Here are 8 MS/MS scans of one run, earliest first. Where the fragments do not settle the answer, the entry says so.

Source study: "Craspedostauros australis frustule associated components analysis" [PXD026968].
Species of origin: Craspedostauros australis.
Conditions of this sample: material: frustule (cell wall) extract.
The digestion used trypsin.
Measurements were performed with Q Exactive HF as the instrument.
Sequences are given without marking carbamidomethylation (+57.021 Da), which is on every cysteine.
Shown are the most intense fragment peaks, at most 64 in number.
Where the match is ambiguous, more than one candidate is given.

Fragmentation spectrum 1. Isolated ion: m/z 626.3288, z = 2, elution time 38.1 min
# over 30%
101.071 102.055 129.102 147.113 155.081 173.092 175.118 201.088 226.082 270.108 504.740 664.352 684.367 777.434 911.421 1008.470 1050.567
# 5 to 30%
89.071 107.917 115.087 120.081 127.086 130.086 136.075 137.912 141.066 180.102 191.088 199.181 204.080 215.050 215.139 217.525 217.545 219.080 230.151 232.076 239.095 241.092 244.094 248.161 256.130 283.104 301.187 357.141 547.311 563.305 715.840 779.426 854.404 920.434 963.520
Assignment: AESSVLTSSEIK with an M+1 precursor (0.99)
Mods: none
Share of listed intensity explained: 41%
Backbone bonds with an ion: 5 of 11
Measured neutral mass: 1250.643 Da (M+1 peak)
Fragment matches: 147.113 -> y1, 563.305 -> y5, 664.352 -> y6, 777.434 -> y7, 1050.567 -> y10, 201.088 -> b2, 129.102 -> y1-H2O, 130.086 -> y1-NH3, 270.108 -> b3-H2O, 357.141 -> b4-H2O, 173.092 -> a2, 102.055 -> E immonium

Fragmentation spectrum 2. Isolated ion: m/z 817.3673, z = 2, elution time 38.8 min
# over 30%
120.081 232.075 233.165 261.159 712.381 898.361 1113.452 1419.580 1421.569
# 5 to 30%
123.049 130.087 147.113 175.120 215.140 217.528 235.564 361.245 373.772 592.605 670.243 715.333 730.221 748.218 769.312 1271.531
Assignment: LFTGTSQEVTDM[Oxidation]CK with an M+1 precursor (0.99)
Mods: oxidation on M12
Share of listed intensity explained: 42%
Backbone bonds with an ion: 7 of 13
Measured neutral mass: 1632.720 Da (M+1 peak)
Fragment matches: 147.113 -> y1, 670.243 -> y5, 769.312 -> y6, 898.361 -> y7, 1113.452 -> y9, 1271.531 -> y11, 261.159 -> b2, 130.087 -> y1-NH3, 233.165 -> a2, 120.081 -> F immonium

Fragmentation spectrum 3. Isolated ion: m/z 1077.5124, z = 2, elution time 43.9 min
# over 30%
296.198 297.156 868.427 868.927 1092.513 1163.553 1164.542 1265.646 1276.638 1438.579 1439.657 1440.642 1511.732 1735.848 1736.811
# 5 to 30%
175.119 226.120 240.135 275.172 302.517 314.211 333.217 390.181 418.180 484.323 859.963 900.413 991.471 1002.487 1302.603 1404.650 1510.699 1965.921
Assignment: VSACPGAAYLATEQESNASVK with an M+1 precursor (0.90)
Mods: only the fixed ones
Share of listed intensity explained: 43%
Backbone bonds with an ion: 6 of 20
Measured neutral mass: 2153.010 Da (M+1 peak)
Fragment matches: 333.217 -> y3, 991.471 -> y9, 1092.513 -> y10, 1163.553 -> y11, 1276.638 -> y12, 1735.848 -> y17, 868.427 -> y17²⁺, 418.180 -> b4, 240.135 -> b3-H2O, 390.181 -> a4, 226.120 -> internal PGA, 297.156 -> internal PGAA, 868.927 -> y17²⁺ isotope

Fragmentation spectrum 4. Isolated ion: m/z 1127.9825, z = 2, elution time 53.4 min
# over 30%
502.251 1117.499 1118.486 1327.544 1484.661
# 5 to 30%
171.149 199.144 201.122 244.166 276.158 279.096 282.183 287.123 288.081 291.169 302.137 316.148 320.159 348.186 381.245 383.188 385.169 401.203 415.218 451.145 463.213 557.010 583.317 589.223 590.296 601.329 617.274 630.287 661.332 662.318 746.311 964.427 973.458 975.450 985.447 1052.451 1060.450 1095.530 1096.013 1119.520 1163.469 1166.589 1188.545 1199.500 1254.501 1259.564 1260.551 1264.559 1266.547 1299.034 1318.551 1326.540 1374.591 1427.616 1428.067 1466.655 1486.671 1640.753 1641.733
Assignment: YDGDYGVGYFGSNIEDPEEK with an M+1 precursor (0.99)
Mods: none
Share of listed intensity explained: 38%
Backbone bonds with an ion: 12 of 19
Measured neutral mass: 2253.950 Da (M+1 peak)
Fragment matches: 276.158 -> y2, 502.251 -> y4, 617.274 -> y5, 746.311 -> y6, 973.458 -> y8, 1117.499 -> y10, 1264.559 -> y11, 1427.616 -> y12, 1484.661 -> y13, 1640.753 -> y15, 279.096 -> b2, 451.145 -> b4, 1466.655 -> y13-H2O, 1118.486 -> precursor-H2O²⁺, 288.081 -> internal DGD, 320.159 -> internal YGV

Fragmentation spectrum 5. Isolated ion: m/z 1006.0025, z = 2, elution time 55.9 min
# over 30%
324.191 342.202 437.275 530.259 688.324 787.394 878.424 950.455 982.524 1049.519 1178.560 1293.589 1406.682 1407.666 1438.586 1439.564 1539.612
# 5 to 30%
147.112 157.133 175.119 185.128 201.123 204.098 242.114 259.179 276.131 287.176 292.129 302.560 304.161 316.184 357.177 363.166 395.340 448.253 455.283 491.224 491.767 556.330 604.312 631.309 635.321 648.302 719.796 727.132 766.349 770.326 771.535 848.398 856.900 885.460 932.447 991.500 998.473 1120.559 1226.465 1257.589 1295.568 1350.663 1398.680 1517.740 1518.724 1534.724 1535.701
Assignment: AISGFQLDEVYVGTPEER with an M+1 precursor (0.99)
Mods: none
Share of listed intensity explained: 44%
Backbone bonds with an ion: 13 of 17
Measured neutral mass: 2009.990 Da (M+1 peak)
Fragment matches: 175.119 -> y1, 304.161 -> y2, 530.259 -> y4, 631.309 -> y5, 688.324 -> y6, 787.394 -> y7, 950.455 -> y8, 1049.519 -> y9, 1178.560 -> y10, 1293.589 -> y11, 1406.682 -> y12, 1534.724 -> y13, 185.128 -> b2, 604.312 -> b6, 932.447 -> y8-H2O, 1517.740 -> y13-NH3, 157.133 -> a2, 201.123 -> internal IS, 276.131 -> internal FQ, 292.129 -> internal SGF, 357.177 -> internal QLD

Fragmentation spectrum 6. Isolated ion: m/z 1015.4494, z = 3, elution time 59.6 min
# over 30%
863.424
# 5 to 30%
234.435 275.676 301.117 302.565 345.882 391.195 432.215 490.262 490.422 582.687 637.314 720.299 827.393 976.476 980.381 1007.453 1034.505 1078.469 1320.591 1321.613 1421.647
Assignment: DGGNTKYDEGLDDEITGDDGIPFEVSER with an M+1 precursor (0.60)
Measured neutral mass: 3043.326 Da (M+1 peak)
Fragment matches: 391.195 -> y3, 490.262 -> y4, 863.424 -> y7, 432.215 -> y7²⁺, 1320.591 -> y12, 1421.647 -> y13, 980.381 -> b9

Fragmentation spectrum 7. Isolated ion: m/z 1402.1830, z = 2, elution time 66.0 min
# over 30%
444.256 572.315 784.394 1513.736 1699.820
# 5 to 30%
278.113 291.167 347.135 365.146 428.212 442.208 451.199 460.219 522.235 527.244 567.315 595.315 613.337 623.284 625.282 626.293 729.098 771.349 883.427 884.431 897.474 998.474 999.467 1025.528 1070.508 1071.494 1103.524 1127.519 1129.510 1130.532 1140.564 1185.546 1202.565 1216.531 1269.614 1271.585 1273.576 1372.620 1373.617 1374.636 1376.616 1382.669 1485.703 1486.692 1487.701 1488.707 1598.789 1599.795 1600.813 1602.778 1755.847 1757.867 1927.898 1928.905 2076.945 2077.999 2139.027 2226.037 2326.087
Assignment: YNSIVSPDNLWMLEDQLPDQPTAR with an M+1 precursor (0.98)
Mods: none
Share of listed intensity explained: 46%
Backbone bonds with an ion: 14 of 23
Measured neutral mass: 2802.351 Da (M+1 peak)
Fragment matches: 444.256 -> y4, 572.315 -> y5, 784.394 -> y7, 897.474 -> y8, 1025.528 -> y9, 1140.564 -> y10, 1269.614 -> y11, 1382.669 -> y12, 1513.736 -> y13, 1699.820 -> y14, 2139.027 -> y18, 2226.037 -> y19, 278.113 -> b2, 365.146 -> b3, 1103.524 -> b10, 347.135 -> b3-H2O, 460.219 -> b4-H2O, 1271.585 -> b11-H2O, 626.293 -> internal PDNLW

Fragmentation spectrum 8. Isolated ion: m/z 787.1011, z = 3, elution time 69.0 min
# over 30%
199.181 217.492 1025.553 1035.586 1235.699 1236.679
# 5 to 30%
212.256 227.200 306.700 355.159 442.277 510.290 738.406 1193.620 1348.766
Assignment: LLDAGVSPQEIPLPHEFLLNR with an M+1 precursor (0.60)
Measured neutral mass: 2358.281 Da (M+1 peak)
Fragment matches: 1025.553 -> y8, 1235.699 -> y10, 1348.766 -> y11, 1035.586 -> b19²⁺, 199.181 -> a2, 355.159 -> internal PQE